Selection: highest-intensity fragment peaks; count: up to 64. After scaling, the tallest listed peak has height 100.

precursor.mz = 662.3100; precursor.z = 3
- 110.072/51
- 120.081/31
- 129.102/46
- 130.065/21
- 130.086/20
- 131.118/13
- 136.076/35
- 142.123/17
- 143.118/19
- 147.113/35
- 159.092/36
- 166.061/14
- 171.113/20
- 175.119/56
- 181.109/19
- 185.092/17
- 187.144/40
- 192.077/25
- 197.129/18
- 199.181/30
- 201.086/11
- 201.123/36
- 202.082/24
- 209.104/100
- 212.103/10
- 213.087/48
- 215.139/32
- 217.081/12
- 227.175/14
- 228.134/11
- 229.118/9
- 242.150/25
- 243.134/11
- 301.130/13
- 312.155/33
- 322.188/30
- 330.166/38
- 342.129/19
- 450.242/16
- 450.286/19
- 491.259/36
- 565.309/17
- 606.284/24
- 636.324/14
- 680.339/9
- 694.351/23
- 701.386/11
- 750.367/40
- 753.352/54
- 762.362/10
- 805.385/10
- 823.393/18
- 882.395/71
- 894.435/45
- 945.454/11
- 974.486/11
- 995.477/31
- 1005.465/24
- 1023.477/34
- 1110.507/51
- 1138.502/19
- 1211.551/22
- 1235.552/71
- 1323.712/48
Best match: AHIGAWNPDEAEEDFKR
Confidence: almost certain
Lower-ranked matches: nothing close
Chemical formula: C87H125N25O29 | Calculated mass: 1983.9075 Da | Share of listed intensity explained: 40% | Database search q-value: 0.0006 | Order not shown by the fragments: A1-H2, G4-A5, F15-K16
Peak labels: 110.07 [imm(H)]; 120.08 [imm(F)]; 159.09 [imm(W)]; 175.12 [y1]; 181.11 [a2]; 209.10 [b2]; 242.15 [IGA internal]; 322.19 [b3]; 342.13 [PDE internal]; 450.24 [b5]; 450.29 [y3]; 565.31 [y4]; 636.32 [b6]; 694.35 [y5]; 750.37 [b7]; 805.39 [y6-18]; 823.39 [y6]; 894.44 [y7]; 1005.47 [y8-18]; 1023.48 [y8]; 1138.50 [y9]; 1235.55 [y10]

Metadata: Organisms in this study: Spodoptera frugiperda and Trichoplusia ni. The sample: strain: Sf21; material: cells; extract: tryptic peptides, high pH reversed-phase prefractionated; method: MaxQuant Andromeda peak list, HCD FTMS. The peptides come from proteins digested with trypsin. The peak lists were processed by MaxQuant, which moves fragments of known charge to their 1+ m/z.